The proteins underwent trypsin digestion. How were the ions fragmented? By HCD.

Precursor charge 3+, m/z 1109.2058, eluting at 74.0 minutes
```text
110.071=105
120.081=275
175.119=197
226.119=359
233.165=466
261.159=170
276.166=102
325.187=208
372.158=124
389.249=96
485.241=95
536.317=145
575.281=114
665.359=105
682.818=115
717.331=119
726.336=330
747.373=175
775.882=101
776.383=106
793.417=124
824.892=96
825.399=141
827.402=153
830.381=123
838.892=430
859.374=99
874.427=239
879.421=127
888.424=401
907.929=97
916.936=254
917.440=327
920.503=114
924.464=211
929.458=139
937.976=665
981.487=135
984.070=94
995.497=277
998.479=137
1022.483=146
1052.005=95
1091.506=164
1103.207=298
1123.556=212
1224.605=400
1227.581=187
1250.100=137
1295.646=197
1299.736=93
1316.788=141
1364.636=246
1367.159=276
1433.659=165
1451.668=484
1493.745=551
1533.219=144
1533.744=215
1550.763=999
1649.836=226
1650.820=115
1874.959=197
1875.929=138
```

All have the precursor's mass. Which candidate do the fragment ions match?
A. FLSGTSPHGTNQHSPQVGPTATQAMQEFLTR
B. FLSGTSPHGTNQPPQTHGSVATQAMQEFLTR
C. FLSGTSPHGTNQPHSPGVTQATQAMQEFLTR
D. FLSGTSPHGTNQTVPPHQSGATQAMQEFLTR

Result: A, FLSGTSPHGTNQHSPQVGPTATQAMQEFLTR. Matched b and y ions per candidate: 32 for A, 18 for B, 17 for C and 17 for D.

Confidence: firm, 99%
Fragment matches: immonium H (110.071), immonium F (120.081), y1 (175.119), PQ internal (226.119), a2 (233.165), b2 (261.159), y2 (276.166), PQV internal (325.187), y3 (389.249), y4 (536.317), b6-H2O (575.281), y5 (665.359), b13++ (682.818), b14-H2O++ (717.331), b14++ (726.336), y13++ (747.373), y14++ (775.882), y6-NH3 (776.383), y6 (793.417), b8 (827.402), b16-NH3++ (830.381), b16++ (838.892), b17-H2O++ (879.421), b17++ (888.424), b18-H2O++ (907.929), b18++ (916.936), b18++ iso1 (917.440), y7 (924.464), y17-NH3++ (929.458), y17++ (937.976), y18++ (981.487), y8 (995.497), y29+++ (1022.483), parent-H2O+++ (1103.207), y9 (1123.556), y10 (1224.605), b12 (1227.581), y23++ (1250.100), y11 (1295.646), b13 (1364.636), y25++ (1367.159), b14-H2O (1433.659), b14 (1451.668), y13 (1493.745), y29++ (1533.219), y14-NH3 (1533.744), y14 (1550.763), y15 (1649.836), y17 (1874.959)